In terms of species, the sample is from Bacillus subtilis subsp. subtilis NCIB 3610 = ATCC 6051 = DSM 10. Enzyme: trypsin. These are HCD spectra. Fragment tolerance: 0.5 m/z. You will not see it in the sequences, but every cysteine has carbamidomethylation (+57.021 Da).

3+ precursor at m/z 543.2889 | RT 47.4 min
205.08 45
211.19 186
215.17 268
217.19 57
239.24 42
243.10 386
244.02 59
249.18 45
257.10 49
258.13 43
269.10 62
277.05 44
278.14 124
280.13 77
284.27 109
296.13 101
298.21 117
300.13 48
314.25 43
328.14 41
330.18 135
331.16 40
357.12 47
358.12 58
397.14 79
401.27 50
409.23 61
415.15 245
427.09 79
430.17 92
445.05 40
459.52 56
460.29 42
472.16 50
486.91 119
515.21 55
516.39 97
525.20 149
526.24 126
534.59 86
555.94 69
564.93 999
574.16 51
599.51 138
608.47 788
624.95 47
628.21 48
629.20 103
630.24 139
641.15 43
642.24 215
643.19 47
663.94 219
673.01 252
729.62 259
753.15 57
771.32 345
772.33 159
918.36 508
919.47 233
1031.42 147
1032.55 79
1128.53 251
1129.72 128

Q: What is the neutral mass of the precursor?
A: (m/z − 1.00728) × 3 = 1626.845 Da.

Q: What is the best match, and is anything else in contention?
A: GIIESPLFEVQHMK [near certain, 99%]

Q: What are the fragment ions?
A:
278.14 → y2+
415.15 → y3+
642.24 → y5+
771.32 → y6+
918.36 → y7+
1031.42 → y8+
516.39 → y8++
1128.53 → y9+
564.93 → y9++
608.47 → y10++
673.01 → y11++
729.62 → y12++
486.91 → y12+++
284.27 → b3+
397.14 → y3-H2O+
525.20 → y4-H2O+
663.94 → y11-H2O++
643.19 → y5+ 13C
772.33 → y6+ 13C
919.47 → y7+ 13C
1032.55 → y8+ 13C
1129.72 → y9+ 13C